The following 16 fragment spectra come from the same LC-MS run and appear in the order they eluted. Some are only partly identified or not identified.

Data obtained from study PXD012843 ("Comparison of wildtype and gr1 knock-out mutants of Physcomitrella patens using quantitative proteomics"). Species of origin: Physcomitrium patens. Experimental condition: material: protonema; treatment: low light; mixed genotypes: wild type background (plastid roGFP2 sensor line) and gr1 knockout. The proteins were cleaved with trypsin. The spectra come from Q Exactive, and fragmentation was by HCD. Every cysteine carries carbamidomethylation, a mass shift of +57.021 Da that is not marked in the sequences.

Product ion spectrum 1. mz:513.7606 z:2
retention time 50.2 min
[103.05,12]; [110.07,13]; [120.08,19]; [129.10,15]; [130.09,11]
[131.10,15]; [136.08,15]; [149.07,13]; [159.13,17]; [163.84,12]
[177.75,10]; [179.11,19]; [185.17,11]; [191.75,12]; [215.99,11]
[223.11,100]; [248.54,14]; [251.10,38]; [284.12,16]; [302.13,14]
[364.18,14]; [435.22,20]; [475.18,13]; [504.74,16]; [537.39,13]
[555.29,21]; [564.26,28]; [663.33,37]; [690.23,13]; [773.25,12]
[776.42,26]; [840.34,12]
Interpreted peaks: 435.22 y5; 564.26 y6; 663.33 y7; 776.42 y8; 251.10 b2; 364.18 b3; 129.10 y1-H2O; 130.09 y1-NH3; 223.11 a2; 136.08 imm(Y)
Candidate: SYIVEGGSSK (fairly high, 85%)
Matched intensity: 50% | Cleavages seen: 4 of 9 | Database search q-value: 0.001 | From protein: Uroporphyrinogen decarboxylase (LOC112285733, A0A2K1K7K0) | Protein positions: 216-225 | Order taken from the database: S1-Y2, G6-K10

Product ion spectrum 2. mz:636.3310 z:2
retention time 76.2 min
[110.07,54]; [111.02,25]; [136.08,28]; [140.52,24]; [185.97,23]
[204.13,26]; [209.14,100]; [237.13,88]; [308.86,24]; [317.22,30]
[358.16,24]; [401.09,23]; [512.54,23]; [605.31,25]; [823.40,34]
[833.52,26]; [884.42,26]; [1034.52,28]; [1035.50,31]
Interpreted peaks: 204.13 y2; 317.22 y3; 1034.52 y10; 237.13 b2; 823.40 b8; 209.14 a2; 110.07 imm(H)
Candidate: HVIGETDAMIGK selected as M+1 (medium, 80%)

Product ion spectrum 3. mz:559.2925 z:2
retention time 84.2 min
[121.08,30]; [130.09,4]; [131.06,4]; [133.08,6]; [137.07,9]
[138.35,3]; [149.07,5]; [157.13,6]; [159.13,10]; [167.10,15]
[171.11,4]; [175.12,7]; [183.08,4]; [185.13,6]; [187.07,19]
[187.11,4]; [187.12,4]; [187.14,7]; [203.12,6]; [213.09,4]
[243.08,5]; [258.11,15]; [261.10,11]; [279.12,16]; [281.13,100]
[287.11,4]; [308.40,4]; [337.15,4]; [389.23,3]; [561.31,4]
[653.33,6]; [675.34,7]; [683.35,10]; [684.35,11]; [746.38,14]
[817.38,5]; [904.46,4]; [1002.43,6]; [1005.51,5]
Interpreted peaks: 175.12 y1; 561.31 y5; 675.34 y6; 746.38 y7; 187.07 b2; 258.11 b3
Candidate: DAALANDTLGR selected as M+1 (fairly high, 90%)
Matched intensity: 17% | Cleavages seen: 6 of 10 | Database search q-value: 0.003 | From protein: RNA helicase (LOC112286819, A9RTW1) | Protein positions: 770-780 | Order taken from the database: D1-A2, D7-G10

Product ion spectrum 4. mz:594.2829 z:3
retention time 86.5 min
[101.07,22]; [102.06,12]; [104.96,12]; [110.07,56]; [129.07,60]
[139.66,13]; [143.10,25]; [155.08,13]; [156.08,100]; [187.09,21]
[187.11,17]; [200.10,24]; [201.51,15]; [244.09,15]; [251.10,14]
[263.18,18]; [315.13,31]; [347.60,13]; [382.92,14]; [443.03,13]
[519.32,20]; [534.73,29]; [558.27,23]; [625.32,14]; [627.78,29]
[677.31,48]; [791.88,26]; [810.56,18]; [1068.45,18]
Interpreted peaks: 156.08 y1; 1068.45 y9; 534.73 y9^2; 627.78 y11^2; 677.31 y12^2; 129.07 b2; 200.10 b3; 315.13 b4; 101.07 a2; 187.11 internal VS; 244.09 internal EN; 102.06 imm(E); 110.07 imm(H)
Candidate: AGADIVSVHCENASTIH (fairly high, 90%)
Matched intensity: 63% | Cleavages seen: 7 of 16 | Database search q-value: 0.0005 | Order taken from the database: A1-G2, S7-V8, H9-I16

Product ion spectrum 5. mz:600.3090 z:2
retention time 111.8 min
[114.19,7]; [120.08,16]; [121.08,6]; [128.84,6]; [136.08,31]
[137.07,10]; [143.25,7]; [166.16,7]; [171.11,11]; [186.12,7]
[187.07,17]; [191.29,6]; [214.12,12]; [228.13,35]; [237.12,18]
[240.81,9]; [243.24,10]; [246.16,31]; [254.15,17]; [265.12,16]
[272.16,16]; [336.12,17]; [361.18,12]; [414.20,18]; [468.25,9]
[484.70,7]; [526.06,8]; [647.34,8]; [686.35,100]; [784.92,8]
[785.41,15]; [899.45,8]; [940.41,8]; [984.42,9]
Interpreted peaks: 246.16 y2; 361.18 y3; 686.35 y6; 785.41 y7; 899.45 y8; 187.07 b2; 414.20 b4; 272.16 a3; 186.12 internal NV-CO; 214.12 internal NV; 228.13 internal LN
Candidate: ADLNVPLDDAR selected as M+1 (high, 99%)
Matched intensity: 52% | Cleavages seen: 6 of 10 | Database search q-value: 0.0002 | From protein: Phosphoglycerate kinase (LOC112289575, A9S8R3) | Protein positions: 98-108 | Order taken from the database: A1-D2, P6-D8, A10-R11

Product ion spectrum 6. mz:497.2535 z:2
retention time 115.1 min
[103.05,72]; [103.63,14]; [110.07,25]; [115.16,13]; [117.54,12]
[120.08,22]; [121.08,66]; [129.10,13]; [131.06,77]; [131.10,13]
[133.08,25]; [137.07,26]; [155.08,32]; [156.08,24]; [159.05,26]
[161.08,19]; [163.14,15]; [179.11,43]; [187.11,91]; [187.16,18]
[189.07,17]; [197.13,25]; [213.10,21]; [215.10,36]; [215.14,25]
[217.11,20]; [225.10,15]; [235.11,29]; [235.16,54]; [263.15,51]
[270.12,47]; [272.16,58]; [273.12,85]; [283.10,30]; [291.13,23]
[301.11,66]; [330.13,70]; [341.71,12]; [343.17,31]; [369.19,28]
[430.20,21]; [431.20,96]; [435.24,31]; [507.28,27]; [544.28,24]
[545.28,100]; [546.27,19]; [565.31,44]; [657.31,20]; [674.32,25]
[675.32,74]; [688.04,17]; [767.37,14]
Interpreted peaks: 156.08 y1; 213.10 y2; 270.12 y3; 369.19 y4; 565.31 y6; 215.10 b2; 330.13 b3; 187.11 a2; 110.07 imm(H)
Candidate: DVDVPVVGGH (high, 99%)
Matched intensity: 20% | Cleavages seen: 7 of 9 | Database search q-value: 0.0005 | Order taken from the database: D1-V2, P5-V6

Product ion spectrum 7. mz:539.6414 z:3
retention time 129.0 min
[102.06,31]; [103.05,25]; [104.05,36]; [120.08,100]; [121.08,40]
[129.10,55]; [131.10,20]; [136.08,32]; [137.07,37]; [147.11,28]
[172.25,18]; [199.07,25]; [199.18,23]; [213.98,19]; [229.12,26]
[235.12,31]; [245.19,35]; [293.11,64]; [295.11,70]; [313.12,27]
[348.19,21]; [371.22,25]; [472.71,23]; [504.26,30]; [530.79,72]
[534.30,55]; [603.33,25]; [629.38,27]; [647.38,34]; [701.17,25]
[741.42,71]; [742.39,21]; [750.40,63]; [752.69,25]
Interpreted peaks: 147.11 y1; 741.42 y7; 371.22 y7^2; 235.12 b2; 534.30 b5; 647.38 b6; 129.10 y1-H2O; 629.38 b6-H2O; 102.06 imm(E)
Candidate: HPSVILIDPPASIEK selected as M+1 (fairly high, 85%)
Matched intensity: 28% | Cleavages seen: 5 of 14 | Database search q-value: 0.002 | From protein: Inositol-tetrakisphosphate 1-kinase (LOC112289031, A9RIR3) | Protein positions: 76-90 | Order taken from the database: H1-P2, S3-I5, I7-D8, P9-E14

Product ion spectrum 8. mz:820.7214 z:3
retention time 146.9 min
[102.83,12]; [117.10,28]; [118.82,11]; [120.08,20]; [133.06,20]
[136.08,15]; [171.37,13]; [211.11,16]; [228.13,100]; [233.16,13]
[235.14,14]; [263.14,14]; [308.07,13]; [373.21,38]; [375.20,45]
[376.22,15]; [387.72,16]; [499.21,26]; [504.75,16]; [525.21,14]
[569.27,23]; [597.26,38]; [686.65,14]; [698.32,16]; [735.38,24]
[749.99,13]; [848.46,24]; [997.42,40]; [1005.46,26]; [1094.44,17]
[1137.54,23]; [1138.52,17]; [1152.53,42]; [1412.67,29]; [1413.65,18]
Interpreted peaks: 133.06 y1; 597.26 y5; 997.42 y9; 499.21 y9^2; 735.38 b7; 848.46 b8; 504.75 b9^2; 1137.54 b10; 569.27 b10^2; 1094.44 y10-NH3
Candidate: GDNHVLVLCEVLNPDSTPHETN (fairly high, 90%)
Matched intensity: 30% | Cleavages seen: 7 of 21 | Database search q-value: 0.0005 | Order taken from the database: G1-V7, V11-N13, P14-T17, P18-T21

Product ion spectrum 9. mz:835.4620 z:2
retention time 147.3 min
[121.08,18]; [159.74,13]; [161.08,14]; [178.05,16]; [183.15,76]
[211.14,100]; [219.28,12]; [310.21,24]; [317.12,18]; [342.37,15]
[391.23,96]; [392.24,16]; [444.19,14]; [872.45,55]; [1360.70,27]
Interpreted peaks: 391.23 y3; 1360.70 y12; 211.14 b2; 310.21 b3; 183.15 a2
Candidate: PIVTQEQGLEAIPFK (low, 60%)

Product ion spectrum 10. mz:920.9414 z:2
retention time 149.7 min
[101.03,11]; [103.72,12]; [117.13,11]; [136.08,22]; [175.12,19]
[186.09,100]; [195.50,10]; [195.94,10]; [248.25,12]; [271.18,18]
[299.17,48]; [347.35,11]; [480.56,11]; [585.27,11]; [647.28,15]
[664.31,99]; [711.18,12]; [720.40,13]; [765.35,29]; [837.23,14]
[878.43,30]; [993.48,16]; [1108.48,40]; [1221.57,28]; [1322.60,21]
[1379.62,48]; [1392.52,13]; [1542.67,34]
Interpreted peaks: 175.12 y1; 664.31 y6; 765.35 y7; 878.43 y8; 993.48 y9; 1108.48 y10; 1221.57 y11; 1322.60 y12; 1379.62 y13; 186.09 b2; 299.17 b3; 647.28 y6-NH3; 271.18 a3; 136.08 imm(Y)
Candidate: ANIYGTLDDLTPGGYDR (high, 99%)
Matched intensity: 74% | Cleavages seen: 11 of 16 | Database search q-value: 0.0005 | From protein: Alpha/beta hydrolase fold-5 domain-containing protein (LOC112282501, A0A2K1KHY0) | Protein positions: 428-444 | Order taken from the database: A1-N2, P12-D16

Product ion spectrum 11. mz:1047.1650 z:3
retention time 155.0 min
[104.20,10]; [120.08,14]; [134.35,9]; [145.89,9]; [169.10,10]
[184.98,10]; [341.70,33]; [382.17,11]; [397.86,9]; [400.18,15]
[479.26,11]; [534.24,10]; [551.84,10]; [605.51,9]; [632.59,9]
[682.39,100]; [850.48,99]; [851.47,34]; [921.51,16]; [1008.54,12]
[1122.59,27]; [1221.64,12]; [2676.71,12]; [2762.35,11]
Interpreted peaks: 682.39 y8; 341.70 y8^2; 850.48 y10; 921.51 y11; 1008.54 y12; 1122.59 y13; 1221.64 y14; 400.18 b5-H2O; 169.10 internal AP; 479.26 internal PPGGAV; 120.08 imm(F)
Candidate: SASTAVESDNFLATDCTFVNSAPAPPGGAVGK selected as M+1 (low, 60%)

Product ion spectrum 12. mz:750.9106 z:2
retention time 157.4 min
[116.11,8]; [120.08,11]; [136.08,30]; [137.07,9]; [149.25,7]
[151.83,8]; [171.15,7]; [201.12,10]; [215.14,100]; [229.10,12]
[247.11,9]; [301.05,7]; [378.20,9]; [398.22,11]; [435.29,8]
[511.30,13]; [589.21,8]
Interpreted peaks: 215.14 y2; 378.20 y3; 398.22 b3; 511.30 b4; 120.08 imm(F); 136.08 imm(Y)
Candidate: FLHIIESSPVYPV (fairly high, 85%)
Matched intensity: 65% | Cleavages seen: 4 of 12 | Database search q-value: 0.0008 | Order taken from the database: F1-H3, I5-V10, P12-V13

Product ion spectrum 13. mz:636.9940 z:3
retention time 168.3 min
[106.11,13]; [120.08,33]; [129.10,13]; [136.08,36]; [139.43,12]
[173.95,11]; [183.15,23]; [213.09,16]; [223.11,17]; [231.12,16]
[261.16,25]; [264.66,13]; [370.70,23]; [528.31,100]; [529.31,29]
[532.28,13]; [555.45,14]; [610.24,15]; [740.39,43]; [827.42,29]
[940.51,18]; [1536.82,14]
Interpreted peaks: 261.16 y2; 528.31 y5; 264.66 y5^2; 740.39 y7; 370.70 y7^2; 827.42 y8; 940.51 y9; 610.24 b5; 129.10 y1-H2O; 223.11 a2; 213.09 internal PD; 231.12 internal MV; 120.08 imm(F); 136.08 imm(Y)
Candidate: YSEMVFPILSPDPAVNK selected as M+2 (fairly high, 90%)
Matched intensity: 75% | Cleavages seen: 6 of 16 | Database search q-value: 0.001 | From protein: Cytochrome f (petA, Q6YXL3) | Protein positions: 158-174 | Order taken from the database: Y1-V5, F6-I8, P11-D12, P13-V15, N16-K17

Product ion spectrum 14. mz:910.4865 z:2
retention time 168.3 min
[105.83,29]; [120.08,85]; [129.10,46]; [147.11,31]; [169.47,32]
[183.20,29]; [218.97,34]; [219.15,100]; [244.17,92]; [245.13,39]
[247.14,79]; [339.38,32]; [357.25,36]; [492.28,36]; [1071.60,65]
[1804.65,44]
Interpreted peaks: 147.11 y1; 244.17 y2; 357.25 y3; 1071.60 y10; 247.14 b2; 129.10 y1-H2O; 219.15 a2; 245.13 internal PF; 120.08 imm(F)
Candidate: VFEPFQDANTSLLLPK selected as M+1 (fairly high, 90%)
Matched intensity: 71% | Cleavages seen: 5 of 15 | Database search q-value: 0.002 | From protein: ER membrane protein complex subunit 4 (LOC112295353, A9RDI8) | Protein positions: 112-127 | Order taken from the database: V1-F2, E3-Q6, D7-L13

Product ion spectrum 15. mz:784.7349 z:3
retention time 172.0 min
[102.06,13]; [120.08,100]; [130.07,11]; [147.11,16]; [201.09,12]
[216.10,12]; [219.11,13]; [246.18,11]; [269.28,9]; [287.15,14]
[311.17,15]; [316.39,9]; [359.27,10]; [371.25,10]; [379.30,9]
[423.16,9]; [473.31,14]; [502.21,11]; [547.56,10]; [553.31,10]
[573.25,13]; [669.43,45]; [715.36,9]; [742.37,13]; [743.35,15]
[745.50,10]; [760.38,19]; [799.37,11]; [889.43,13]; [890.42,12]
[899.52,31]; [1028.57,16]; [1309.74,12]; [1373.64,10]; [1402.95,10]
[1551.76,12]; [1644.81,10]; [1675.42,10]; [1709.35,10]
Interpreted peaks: 147.11 y1; 246.18 y2; 359.27 y3; 473.31 y4; 669.43 y6; 899.52 y8; 1028.57 y9; 760.38 b7; 502.21 b4-NH3; 573.25 b5-NH3; 742.37 b7-H2O; 743.35 b7-NH3; 889.43 b8-H2O; 890.42 b8-NH3; 287.15 a2; 201.09 internal AE; 216.10 internal NT; 219.11 internal FA; 311.17 internal PVN; 102.06 imm(E); 120.08 imm(F)
Candidate: QWFGAGIFAENTETEPVNIVK selected as M+2 (fairly high, 90%)
Matched intensity: 70% | Cleavages seen: 8 of 20 | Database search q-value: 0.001 | From protein: DUF1118 domain-containing protein (LOC112276765, A0A2K1IF16) | Protein positions: 65-85 | Order taken from the database: Q1-I7, F8-T12, T14-E15, P16-V17

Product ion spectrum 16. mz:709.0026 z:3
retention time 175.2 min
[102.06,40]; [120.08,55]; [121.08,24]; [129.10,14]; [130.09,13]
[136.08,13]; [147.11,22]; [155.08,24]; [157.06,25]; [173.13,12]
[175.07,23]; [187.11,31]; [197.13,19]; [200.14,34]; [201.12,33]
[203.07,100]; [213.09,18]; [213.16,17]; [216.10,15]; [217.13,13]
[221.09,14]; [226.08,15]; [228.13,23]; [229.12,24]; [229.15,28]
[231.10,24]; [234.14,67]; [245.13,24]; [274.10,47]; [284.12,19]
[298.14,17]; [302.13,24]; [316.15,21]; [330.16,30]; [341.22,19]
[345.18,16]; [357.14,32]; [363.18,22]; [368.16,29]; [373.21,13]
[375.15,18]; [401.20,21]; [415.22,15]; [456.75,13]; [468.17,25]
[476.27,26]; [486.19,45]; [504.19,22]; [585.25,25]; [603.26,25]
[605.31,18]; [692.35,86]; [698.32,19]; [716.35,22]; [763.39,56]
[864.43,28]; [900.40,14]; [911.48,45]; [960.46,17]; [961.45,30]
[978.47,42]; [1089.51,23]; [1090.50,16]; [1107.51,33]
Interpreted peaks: 147.11 y1; 234.14 y2; 363.18 y3; 476.27 y4; 605.31 y5; 692.35 y6; 763.39 y7; 864.43 y8; 978.47 y9; 1107.51 y10; 961.45 y18^2; 203.07 b2; 274.10 b3; 375.15 b4; 504.19 b5; 603.26 b6; 716.35 b7; 129.10 y1-H2O; 130.09 y1-NH3; 345.18 y3-H2O; 960.46 y9-H2O; 1089.51 y10-H2O; 1090.50 y10-NH3; 357.14 b4-H2O; 486.19 b5-H2O; 585.25 b6-H2O; 698.32 b7-H2O; 900.40 b9-H2O; 175.07 a2; 173.13 internal LS-CO; 201.12 internal LS; 213.09 internal TE-H2O; 213.16 internal VL; 216.10 internal NT; 229.12 internal EV; 231.10 internal TE; 284.12 internal ATE-H2O; 298.14 internal LSD-H2O; 302.13 internal ATE; 316.15 internal LSD; 330.16 internal TEV; 401.20 internal ATEV; 415.22 internal VLSD; 102.06 imm(E)
Candidate: SDATEVLSDVENTASELESK selected as M+1 (high, 99%)
Matched intensity: 72% | Cleavages seen: 16 of 19 | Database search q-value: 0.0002 | From protein: Rhodanese domain-containing protein (LOC112287651, A9SUK7) | Protein positions: 485-504 | Order taken from the database: S1-D2, S8-V10